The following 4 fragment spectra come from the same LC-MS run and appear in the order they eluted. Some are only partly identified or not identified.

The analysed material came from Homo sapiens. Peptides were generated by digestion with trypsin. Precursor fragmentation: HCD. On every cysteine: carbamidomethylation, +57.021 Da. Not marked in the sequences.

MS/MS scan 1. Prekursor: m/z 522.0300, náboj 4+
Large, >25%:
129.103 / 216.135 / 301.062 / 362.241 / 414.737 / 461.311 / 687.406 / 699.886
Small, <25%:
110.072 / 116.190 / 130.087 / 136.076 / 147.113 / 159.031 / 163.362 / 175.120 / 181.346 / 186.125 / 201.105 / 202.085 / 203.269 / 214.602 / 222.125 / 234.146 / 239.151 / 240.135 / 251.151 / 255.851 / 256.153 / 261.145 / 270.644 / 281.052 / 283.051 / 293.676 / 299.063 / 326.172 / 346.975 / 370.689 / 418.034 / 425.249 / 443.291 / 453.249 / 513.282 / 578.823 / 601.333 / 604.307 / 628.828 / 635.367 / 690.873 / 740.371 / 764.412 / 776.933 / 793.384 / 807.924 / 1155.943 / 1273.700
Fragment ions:
129.10: y1-18
130.09: y1-17
147.11: y1
239.15: b2-18
240.14: b2-17
270.64: b5-17(2+)
326.17: internal-PEV
362.24: y3
453.25: b4-17
461.31: y4
578.82: y10(2+)
635.37: y11(2+)
687.41: y6
690.87: y12-18(2+)
699.89: y12(2+)
764.41: y13(2+)
807.92: y14(2+)
Putative peptide: QKNVSEELDRTPPEVSKK with an M+1 precursor (toss-up); or QKN(+0.98)VSEELDRTPPEVSKK (long shot); or Q(+0.98)KNVSEELDRTPPEVSKK (long shot)

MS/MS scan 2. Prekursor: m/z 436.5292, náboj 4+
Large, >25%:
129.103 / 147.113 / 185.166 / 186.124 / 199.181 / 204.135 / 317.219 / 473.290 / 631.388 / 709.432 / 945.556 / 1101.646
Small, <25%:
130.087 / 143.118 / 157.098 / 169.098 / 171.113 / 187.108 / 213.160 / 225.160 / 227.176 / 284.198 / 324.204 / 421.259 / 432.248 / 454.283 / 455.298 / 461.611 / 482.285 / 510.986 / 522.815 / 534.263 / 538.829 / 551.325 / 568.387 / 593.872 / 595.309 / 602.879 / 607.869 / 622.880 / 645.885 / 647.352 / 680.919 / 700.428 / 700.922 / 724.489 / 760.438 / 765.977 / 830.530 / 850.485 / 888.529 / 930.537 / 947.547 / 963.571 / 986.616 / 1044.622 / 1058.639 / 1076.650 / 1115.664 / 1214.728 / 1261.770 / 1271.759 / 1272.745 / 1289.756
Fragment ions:
129.10: y1-18
130.09: y1-17
143.12: internal-IG-28
147.11: y1
157.10: internal-GV
171.11: internal-IG
185.17: a2
186.12: y2-18
187.11: y2-17
199.18: internal-LI-28
204.14: y2
213.16: b2
227.18: internal-LI
284.20: internal-LIG
317.22: y3
421.26: y11(3+)
432.25: y4
454.28: y12(3+)
473.29: y13(3+)
482.29: y8(2+)
510.99: y14(3+)
538.83: y9(2+)
593.87: y10-18(2+)
595.31: y5
602.88: y10(2+)
622.88: y11-17(2+)
631.39: y11(2+)
680.92: y12(2+)
700.43: y13-18(2+)
700.92: y13-17(2+)
709.43: y13(2+)
765.98: y14(2+)
850.49: y7
945.56: y8-18
963.57: y8
1058.64: y9-18
1076.65: y9
1261.77: y11
Putative peptide: VLIGVGKLLRVYDLGK (near certain)
Mass error: +3.4 ppm | Residues whose order the peaks leave open: V1-L2, R10-V11

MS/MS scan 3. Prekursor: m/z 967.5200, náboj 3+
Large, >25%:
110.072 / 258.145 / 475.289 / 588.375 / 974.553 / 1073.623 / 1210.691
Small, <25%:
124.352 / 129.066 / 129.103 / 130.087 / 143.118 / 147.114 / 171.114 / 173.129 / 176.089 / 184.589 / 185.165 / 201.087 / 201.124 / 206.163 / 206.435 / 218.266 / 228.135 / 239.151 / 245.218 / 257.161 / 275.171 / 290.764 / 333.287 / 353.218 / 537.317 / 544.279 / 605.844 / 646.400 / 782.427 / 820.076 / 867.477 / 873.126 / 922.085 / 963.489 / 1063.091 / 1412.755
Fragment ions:
110.07: H immonium
129.07: internal-GA
129.10: y1-18
130.09: y1-17
143.12: a2
147.11: y1
171.11: b2
173.13: internal-TV-28
201.09: internal-AE
201.12: internal-TV
228.14: internal-LN
257.16: y2-18
258.15: y2-17
275.17: y2
475.29: y4
537.32: y10(2+)
588.38: y5
605.84: y11(2+)
963.49: b18(2+)
974.55: y9
1073.62: y10
1210.69: y11
1412.76: b14
Putative peptide: GLLNGASQKAEVIMNYHVGETVLSLQK with an M+1 precursor (very likely)
Residues whose order the peaks leave open: G1-L2, L3-M14, N15-Y16, G19-V22, S24-L25

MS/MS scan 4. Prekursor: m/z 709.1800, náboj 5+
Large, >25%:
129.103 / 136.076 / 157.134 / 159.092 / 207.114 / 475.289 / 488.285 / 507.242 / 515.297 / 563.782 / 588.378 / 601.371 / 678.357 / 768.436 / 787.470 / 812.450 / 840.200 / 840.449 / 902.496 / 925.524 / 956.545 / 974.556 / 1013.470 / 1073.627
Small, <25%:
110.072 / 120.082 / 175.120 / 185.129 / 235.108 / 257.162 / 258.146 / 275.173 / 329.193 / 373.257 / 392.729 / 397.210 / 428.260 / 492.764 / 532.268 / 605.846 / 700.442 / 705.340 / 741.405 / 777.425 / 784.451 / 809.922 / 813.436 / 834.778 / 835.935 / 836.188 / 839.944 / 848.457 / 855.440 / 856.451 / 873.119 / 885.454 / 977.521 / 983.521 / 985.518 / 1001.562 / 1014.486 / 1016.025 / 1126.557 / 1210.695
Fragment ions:
110.07: H immonium
129.10: y1-18
136.08: Y immonium
157.13: a2
159.09: W immonium
185.13: b2
257.16: y2-18
258.15: y2-17
275.17: y2
475.29: y4
588.38: y5
605.85: y11(2+)
784.45: a7
809.92: y14(2+)
812.45: b7
834.78: y23(3+)
856.45: b16(2+)
873.12: y24(3+)
925.52: b8
956.55: y9-18
974.56: y9
985.52: b27(3+)
1073.63: y10
1210.70: y11
Putative peptide: ALWDRGLLN(+0.98)GASQKAEVIMNYHVGETVLSLQK (likely); or ALWDRGLLNGASQ(+0.98)KAEVIMNYHVGETVLSLQK (long shot)